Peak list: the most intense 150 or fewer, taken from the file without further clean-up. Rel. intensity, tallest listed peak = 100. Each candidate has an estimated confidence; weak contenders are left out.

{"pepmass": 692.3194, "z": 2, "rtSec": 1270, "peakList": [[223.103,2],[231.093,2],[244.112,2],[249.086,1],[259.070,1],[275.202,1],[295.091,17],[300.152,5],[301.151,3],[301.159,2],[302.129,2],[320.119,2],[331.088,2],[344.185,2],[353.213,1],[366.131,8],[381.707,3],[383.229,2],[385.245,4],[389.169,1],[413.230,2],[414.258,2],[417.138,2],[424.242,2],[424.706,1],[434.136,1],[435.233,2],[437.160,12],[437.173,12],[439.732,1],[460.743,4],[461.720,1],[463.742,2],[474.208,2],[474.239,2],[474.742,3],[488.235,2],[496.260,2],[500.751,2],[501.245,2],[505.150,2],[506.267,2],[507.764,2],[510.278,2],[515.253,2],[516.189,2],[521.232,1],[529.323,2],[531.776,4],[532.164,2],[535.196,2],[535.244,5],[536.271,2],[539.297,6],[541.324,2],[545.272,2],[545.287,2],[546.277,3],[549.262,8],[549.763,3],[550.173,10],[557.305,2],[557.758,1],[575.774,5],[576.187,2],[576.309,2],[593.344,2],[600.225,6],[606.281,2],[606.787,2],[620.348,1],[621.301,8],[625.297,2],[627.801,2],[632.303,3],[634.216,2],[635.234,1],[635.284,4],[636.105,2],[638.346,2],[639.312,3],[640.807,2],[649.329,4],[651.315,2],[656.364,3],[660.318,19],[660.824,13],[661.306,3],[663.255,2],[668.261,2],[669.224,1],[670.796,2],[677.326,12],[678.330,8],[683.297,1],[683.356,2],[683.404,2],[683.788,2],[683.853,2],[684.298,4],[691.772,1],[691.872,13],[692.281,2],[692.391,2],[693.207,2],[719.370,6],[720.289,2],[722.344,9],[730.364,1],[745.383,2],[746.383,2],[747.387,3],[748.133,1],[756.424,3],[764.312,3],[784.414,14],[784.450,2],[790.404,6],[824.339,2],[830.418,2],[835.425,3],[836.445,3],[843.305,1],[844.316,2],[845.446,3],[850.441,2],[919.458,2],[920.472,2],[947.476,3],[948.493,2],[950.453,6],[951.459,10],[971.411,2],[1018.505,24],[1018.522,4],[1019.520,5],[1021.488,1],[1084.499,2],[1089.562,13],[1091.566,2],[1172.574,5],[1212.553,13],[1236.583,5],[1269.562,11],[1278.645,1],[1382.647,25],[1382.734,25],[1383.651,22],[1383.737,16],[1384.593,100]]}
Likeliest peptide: AVEIKDGAYAAM(ox)E
Chance of being right: 99%
Alternatives: -
Formula: C59H94N14O22S
Theoretical neutral mass: 1382.6388 Da
Error: -10.5 ppm
Share of listed intensity explained: 17%
Bond coverage: 9 of 12
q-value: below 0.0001
Identified fragments:
y2	295.091
b8	784.414
b11	1089.562
y4	437.173
y3	366.131
y5	600.225
b3	300.152
b12	1236.583
b10 iso1	1019.520
a4	385.245
b10	1018.522
a8	756.424
b6	656.364
b9	947.476
y10	1084.499
b5	541.324
y9	971.411
b11 2+	545.287
b10-H2O 2+	500.751
b10-NH3 2+	501.245
b11-H2O 2+	536.271
b4	413.230
b9 2+	474.239
b6-H2O	638.346
y8	843.305

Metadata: Digest: trypsin.